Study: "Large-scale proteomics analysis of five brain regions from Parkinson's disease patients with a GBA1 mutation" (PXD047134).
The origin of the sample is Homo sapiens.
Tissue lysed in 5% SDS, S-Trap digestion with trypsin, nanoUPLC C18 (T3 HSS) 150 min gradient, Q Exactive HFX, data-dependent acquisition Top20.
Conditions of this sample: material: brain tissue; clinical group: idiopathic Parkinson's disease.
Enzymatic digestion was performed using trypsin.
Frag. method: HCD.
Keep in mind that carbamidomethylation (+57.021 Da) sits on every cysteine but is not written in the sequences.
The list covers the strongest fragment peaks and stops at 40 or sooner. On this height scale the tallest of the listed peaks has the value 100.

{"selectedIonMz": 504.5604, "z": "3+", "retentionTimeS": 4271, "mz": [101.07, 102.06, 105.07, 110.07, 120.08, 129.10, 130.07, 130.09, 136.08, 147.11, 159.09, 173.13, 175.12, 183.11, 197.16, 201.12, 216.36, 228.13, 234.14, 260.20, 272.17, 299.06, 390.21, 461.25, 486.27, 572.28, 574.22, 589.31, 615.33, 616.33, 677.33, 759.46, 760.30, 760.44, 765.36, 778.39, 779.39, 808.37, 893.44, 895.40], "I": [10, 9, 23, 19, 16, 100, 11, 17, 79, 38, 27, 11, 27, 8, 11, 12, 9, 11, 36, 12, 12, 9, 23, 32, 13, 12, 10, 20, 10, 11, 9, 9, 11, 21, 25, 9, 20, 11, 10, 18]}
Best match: HADYSWYQAGSAR [0.99]
Modifications: none; Molecular formula: C67H90N20O21; Intensity explained: 35%; Backbone bonds with an ion: 6 of 12; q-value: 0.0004; Cleavage: one end was not made by the enzyme; Residues whose order the peaks leave open: H1-S5, G10-A12
Fragment ions: 175.12 y1, 390.21 y4, 461.25 y5, 589.31 y6, 574.22 b5, 760.30 b6, 572.28 y6-NH3, 101.07 Q immonium, 110.07 H immonium, 136.08 Y immonium, 159.09 W immonium